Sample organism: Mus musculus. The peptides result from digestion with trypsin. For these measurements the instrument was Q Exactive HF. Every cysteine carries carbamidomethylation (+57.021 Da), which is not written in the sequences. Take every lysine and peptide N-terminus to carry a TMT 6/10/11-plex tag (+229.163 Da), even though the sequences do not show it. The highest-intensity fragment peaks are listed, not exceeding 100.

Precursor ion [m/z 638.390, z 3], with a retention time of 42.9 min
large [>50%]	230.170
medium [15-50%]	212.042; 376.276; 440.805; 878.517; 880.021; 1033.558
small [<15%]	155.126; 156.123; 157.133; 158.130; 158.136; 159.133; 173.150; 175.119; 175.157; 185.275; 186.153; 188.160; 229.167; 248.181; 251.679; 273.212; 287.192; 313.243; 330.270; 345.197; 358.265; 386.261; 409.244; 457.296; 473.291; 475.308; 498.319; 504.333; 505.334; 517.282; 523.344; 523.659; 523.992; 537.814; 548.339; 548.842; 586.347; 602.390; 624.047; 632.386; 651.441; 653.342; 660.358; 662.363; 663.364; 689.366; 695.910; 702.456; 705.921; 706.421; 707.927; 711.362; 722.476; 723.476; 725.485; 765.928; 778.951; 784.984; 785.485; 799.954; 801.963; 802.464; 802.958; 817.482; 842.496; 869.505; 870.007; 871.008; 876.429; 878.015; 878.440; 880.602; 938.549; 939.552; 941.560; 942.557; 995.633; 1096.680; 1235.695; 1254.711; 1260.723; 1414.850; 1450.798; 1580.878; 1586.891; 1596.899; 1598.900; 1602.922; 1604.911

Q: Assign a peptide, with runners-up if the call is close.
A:
1) DKDTDKFK, almost certain, 99%

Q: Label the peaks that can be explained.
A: [(230.170, "whole tag"), (376.276, "y1"), (440.805, "y3^2"), (1033.558, "b5"), (345.197, "b1"), (817.482, "b3"), (880.602, "y3"), (523.344, "y2"), (548.842, "y5^2"), (409.244, "b3^2"), (632.386, "parent-18^3"), (523.992, "y7^3 M+1"), (785.485, "y7^2 M+1"), (523.659, "y7^3"), (784.984, "y7^2"), (702.456, "b2"), (358.265, "y1-18"), (695.910, "b6^2"), (498.319, "y4^2"), (1096.680, "y5"), (995.633, "y4"), (517.282, "b5^2"), (505.334, "y2-18"), (689.366, "int KDTD")]